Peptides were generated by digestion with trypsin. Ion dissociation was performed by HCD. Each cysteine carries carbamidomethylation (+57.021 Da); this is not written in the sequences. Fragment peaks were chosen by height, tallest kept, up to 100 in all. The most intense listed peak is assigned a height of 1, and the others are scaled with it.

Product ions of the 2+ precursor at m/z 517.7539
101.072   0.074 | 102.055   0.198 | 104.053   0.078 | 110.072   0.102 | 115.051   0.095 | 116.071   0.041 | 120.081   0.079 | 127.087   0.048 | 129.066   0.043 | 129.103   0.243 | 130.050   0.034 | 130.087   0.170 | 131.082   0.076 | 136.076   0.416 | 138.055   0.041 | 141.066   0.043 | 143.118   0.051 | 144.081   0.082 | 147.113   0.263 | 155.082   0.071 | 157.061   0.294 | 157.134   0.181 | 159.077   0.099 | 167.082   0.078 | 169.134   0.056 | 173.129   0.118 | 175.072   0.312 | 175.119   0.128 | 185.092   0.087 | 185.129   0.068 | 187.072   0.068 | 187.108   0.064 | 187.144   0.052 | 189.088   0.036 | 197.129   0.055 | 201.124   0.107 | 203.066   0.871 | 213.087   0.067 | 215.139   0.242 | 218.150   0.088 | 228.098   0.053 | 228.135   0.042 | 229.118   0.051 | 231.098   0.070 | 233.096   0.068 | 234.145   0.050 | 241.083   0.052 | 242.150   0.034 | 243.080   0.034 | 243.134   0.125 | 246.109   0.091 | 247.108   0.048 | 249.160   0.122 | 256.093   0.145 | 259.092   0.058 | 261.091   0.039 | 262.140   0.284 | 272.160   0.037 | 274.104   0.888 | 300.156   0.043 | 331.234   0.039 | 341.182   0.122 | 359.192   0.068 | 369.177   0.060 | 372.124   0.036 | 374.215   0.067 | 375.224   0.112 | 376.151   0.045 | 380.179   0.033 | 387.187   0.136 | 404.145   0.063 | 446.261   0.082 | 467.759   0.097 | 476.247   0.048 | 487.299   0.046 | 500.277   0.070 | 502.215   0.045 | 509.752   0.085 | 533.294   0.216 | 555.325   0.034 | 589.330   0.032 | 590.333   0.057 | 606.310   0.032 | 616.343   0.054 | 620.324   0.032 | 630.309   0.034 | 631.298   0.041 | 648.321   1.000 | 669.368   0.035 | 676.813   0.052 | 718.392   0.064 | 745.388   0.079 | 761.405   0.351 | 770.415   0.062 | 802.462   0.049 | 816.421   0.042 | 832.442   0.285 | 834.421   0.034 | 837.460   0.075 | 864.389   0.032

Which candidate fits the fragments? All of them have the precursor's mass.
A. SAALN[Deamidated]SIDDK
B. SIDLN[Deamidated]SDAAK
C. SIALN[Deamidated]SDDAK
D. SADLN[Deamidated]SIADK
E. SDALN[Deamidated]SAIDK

SDALN[Deamidated]SAIDK (E). b and y ions matched in the spectrum: 3 for A, 4 for B, 5 for C, 10 for D and 12 for E.

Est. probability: 0.99
Fragment annotation: y1-H2O = 129.10, y1-NH3 = 130.09, int SA-CO = 131.08, int SA-H2O = 141.07, y1 = 147.11, int AL-CO = 157.13, int SA = 159.08, a2 = 175.07, int AL = 185.13, int DA = 187.07, int LN[Deamidated]-CO = 201.12, b2 = 203.07, int LN[Deamidated] = 229.12, a3 = 246.11, b3-H2O = 256.09, y2 = 262.14, int SAI = 272.16, b3 = 274.10, int DAL = 300.16, a4 = 359.19, b4-H2O = 369.18, y3 = 375.22, b4 = 387.19, y4 = 446.26, b5 = 502.22, y5 = 533.29, y6-H2O = 630.31, y6-NH3 = 631.30, y6 = 648.32, y7 = 761.41, y8 = 832.44